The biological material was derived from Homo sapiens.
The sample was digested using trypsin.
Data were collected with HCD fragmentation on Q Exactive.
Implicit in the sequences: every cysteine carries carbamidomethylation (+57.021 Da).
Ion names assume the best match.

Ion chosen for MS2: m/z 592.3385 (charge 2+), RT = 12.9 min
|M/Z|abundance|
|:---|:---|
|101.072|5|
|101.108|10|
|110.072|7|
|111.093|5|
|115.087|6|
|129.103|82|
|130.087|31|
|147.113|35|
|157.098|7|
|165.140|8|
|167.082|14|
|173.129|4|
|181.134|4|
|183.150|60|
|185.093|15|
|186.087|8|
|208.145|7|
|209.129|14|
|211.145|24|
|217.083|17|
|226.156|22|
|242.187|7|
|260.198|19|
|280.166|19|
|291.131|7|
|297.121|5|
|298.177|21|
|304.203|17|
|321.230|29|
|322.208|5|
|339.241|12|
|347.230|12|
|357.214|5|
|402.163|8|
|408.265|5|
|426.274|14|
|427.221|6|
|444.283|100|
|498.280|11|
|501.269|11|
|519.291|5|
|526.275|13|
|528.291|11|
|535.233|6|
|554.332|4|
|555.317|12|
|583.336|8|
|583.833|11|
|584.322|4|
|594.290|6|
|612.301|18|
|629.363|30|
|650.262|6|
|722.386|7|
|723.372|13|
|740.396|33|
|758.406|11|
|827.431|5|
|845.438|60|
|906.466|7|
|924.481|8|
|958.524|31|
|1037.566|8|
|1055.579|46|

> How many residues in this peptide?
Length: 11 residues.

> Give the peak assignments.
- y1 +K, 147.11
- y2 +L, 260.20
- y3 +S, 347.23
- y4 +P, 444.28
- y6 +GQ, 629.36
- y7 +E, 758.41
- y8 +S, 845.44
- y9 +L, 958.52
- y10 +P, 1055.58
- y10^2, 528.29
- b2 +KP, 226.16
- b3 +L, 339.24
- b4 +S, 426.27
- b5 +E, 555.32
- b7 +GQ, 740.40
- b9 +PS, 924.48
- b10 +L, 1037.57
- b10^2, 519.29
- y1-H2O, 129.10
- y1-NH3, 130.09
- y2-H2O, 242.19
- y5-H2O, 554.33
- y8-H2O, 827.43
- b2-H2O, 208.15
- b2-NH3, 209.13
- b3-H2O, 321.23
- b4-H2O, 408.27
- b7-H2O, 722.39
- b7-NH3, 723.37
- b9-H2O, 906.47
- a1, 101.11
- parent-H2O^2, 583.34
- parent-NH3^2, 583.83
- PS-CO internal, 157.10
- PS-H2O internal, 167.08
- PL-CO internal, 183.15
- PS internal, 185.09
- GQ internal, 186.09
- PL internal, 211.15
- SE internal, 217.08
- PLS-H2O internal, 280.17
- PLS internal, 298.18
- SEGQ internal, 402.16
- PLSE internal, 427.22
- PLSEGQ internal, 612.30
- immonium Q, 101.07

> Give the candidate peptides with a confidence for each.
KPLSEGQPSLK
Confidence: confident
Next best: none close

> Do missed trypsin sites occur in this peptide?
There are none.

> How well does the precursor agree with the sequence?
The expected m/z is 592.3377, making the error +1.4 ppm.

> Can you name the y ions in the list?
y1, y2, y3, y4, y6, y7, y8, y9 and y10.